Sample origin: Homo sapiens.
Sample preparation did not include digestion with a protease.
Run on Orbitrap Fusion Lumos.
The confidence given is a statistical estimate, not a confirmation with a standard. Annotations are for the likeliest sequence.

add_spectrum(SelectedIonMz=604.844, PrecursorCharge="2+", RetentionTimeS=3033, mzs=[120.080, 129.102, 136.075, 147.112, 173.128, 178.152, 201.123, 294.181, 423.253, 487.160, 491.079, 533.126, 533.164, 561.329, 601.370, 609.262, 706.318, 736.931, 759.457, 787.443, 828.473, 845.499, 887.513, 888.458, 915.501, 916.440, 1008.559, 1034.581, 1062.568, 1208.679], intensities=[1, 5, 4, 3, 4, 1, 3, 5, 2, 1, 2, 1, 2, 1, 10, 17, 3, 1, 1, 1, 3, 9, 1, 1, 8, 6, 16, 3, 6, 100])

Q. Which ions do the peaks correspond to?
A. 120.080 (imm. F), 129.102 (y1-18), 136.075 (imm. Y), 147.112 (y1), 173.128 (a2), 201.123 (b2), 294.181 (y2), 423.253 (y7^2+), 561.329 (y9^2+), 787.443 (b7), 828.473 (y7-17), 845.499 (y7), 887.513 (a8), 915.501 (b8), 1008.559 (y8), 1034.581 (a9), 1062.568 (b9), 1208.679 (prec)

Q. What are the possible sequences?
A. SLYPRGIQFK
Match confidence: high, 99%

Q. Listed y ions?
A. y1, y2, y7, y8 and y9.

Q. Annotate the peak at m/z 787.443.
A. It is b7 at m/z 787.443: the first 7 residues (SLYPRGI), charge 1+.

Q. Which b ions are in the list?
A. b2, b7, b8 and b9.

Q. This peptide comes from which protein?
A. Linker for activation of T-cells family member 1 (LAT, O43561), residues 43 to 52.